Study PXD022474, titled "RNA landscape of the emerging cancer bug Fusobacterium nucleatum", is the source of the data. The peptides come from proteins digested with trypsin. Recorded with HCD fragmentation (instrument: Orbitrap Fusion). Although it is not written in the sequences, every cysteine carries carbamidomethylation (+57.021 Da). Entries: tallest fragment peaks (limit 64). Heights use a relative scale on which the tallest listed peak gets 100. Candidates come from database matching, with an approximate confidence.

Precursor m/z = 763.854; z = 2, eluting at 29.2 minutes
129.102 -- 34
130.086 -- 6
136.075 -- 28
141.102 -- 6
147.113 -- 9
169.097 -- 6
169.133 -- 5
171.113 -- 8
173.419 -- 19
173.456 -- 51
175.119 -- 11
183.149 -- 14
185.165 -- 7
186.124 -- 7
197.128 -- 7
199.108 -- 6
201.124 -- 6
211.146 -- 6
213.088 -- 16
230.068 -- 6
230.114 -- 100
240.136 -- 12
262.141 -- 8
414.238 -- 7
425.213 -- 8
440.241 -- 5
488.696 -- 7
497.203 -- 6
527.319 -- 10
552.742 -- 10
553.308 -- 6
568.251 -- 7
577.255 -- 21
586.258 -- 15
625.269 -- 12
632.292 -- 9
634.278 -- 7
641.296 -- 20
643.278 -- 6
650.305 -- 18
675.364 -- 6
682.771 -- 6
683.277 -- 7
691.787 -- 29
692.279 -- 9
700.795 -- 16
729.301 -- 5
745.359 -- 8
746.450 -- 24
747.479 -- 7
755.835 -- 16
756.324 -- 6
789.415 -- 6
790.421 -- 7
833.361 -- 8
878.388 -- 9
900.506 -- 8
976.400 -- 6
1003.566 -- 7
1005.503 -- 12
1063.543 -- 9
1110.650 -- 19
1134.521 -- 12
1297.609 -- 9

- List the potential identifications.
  {"KGDIIFDTDEYPN": "secure"}

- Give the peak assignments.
  230.114 = y2 | 136.075 = immonium Y | 213.088 = y2-NH3 | 1134.521 = b10 | 1005.503 = b9 | 527.319 = b5 | 1297.609 = b11 | 186.124 = b2 | 414.238 = b4 | 789.415 = b7 | 169.097 = b2-NH3

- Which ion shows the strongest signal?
  m/z 230.114 represents y2, namely the last 2 residues (PN), charge 1+.